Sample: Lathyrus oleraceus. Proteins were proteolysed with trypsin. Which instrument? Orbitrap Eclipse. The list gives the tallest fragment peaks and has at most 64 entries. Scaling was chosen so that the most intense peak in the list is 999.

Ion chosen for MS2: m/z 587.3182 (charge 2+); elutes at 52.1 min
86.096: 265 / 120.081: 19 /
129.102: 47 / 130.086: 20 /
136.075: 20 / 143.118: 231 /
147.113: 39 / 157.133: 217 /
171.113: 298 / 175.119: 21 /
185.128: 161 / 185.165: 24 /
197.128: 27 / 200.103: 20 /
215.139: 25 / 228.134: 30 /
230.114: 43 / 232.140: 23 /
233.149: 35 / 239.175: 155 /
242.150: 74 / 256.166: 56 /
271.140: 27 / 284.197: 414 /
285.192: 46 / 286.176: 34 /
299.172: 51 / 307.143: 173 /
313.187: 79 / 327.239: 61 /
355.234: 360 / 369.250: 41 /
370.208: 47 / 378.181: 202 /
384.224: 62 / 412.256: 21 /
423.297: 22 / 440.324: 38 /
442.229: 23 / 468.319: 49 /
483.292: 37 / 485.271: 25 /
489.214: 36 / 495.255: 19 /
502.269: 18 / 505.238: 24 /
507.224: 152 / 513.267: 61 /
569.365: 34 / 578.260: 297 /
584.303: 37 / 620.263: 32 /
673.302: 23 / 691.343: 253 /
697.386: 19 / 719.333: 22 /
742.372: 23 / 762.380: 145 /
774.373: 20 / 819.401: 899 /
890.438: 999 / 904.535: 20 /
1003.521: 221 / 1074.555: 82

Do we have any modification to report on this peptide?
Yes, this peptide has carbamidomethylation on C11.

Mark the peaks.
890.438 (y9) | 819.401 (y8) | 284.197 (b3) | 355.234 (b4) | 171.113 (b2) | 578.260 (y5) | 86.096 (immonium L/I) | 691.343 (y6) | 143.118 (a2) | 1003.521 (y10) | 157.133 (int AI-CO) | 378.181 (y3) | 307.143 (y2) | 185.128 (int AI) | 507.224 (y4) | 762.380 (y7) | 1074.555 (y11) | 313.187 (int AIAG) | 242.150 (int IAG) | 327.239 (a4) | 256.166 (int AIA) | 129.102 (y1-H2O) | 147.113 (y1) | 483.292 (b6) | 489.214 (y4-H2O) | 412.256 (b5) | 130.086 (y1-NH3) | 200.103 (int AGA) | 502.269 (y10++)

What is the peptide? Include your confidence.
VAIAGALAEAC(cam)K (prob. 0.99)

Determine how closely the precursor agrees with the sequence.
Calculation gives m/z 587.3184, hence an error of -0.4 ppm.

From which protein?
ABC transporter I member 10 (KIW84_052005, A0A9D4WQY7, Pisum sativum), residues 181 to 192.

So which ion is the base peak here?
For m/z 890.438, the assignment is y9: the last 9 residues (AGALAEACK), charge 1+.

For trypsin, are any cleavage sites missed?
No missed sites.